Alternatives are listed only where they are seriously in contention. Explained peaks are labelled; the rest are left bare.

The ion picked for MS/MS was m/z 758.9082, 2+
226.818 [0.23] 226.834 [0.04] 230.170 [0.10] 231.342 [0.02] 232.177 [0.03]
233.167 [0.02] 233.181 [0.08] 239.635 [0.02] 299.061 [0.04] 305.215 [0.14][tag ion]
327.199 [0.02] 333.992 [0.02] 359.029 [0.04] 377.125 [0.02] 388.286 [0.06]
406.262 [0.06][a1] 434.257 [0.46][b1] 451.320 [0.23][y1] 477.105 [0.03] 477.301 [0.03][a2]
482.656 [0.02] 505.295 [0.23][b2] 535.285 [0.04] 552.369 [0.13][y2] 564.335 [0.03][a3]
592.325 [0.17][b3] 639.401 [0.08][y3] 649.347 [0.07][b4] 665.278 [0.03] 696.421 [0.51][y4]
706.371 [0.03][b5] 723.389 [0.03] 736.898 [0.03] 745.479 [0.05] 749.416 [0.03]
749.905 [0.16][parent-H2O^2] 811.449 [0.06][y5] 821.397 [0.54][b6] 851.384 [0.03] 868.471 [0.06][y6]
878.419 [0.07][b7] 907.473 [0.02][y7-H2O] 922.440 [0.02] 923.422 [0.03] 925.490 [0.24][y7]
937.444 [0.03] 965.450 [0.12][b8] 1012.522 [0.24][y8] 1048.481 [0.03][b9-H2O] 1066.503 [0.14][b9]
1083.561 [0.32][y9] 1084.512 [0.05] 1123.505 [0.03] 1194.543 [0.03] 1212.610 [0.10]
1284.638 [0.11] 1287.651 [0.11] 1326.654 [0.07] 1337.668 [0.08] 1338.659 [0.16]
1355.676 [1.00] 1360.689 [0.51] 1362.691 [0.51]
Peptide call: [TMTpro]-EASGGDGSTK[TMTpro], near certain
Molecular formula: C50[13C]14H107N13[15N]4O24 | Precursor error: -0.5 ppm | Share of listed intensity explained: 52% | Bond coverage: 9 of 9 | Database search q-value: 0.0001 | Protein: Outer membrane protein beta-barrel domain-containing protein (Bd3019, Q6MIX6) | Observed mass: 1515.802 Da

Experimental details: The biological source of the sample is Bdellovibrio bacteriovorus HD100. Cleavage enzyme: trypsin. Spectra were acquired on Orbitrap Fusion Lumos.